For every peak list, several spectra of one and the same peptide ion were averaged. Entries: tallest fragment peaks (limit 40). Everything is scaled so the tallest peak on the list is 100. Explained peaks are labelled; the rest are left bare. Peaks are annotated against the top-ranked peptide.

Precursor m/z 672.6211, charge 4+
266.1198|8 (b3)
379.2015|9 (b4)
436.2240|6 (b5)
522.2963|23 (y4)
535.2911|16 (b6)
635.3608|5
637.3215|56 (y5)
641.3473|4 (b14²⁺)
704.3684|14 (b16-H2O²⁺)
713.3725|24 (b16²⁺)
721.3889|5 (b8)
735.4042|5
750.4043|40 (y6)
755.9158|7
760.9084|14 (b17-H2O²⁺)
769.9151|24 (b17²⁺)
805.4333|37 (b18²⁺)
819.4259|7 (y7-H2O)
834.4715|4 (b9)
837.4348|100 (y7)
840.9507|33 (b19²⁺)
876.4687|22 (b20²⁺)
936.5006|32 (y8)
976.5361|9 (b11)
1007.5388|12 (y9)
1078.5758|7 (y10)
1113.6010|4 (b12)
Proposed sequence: GHALGVVSLAAHPAGSLAAAVSLDSFIR (99%)
Modified residues: none
Elemental formula: C120H195N35O35
Calculated monoisotopic mass: 2686.4555 Da
Explained intensity: 97%

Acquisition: The origin of the sample is Zea mays. For these spectra the fragmentation method was CID.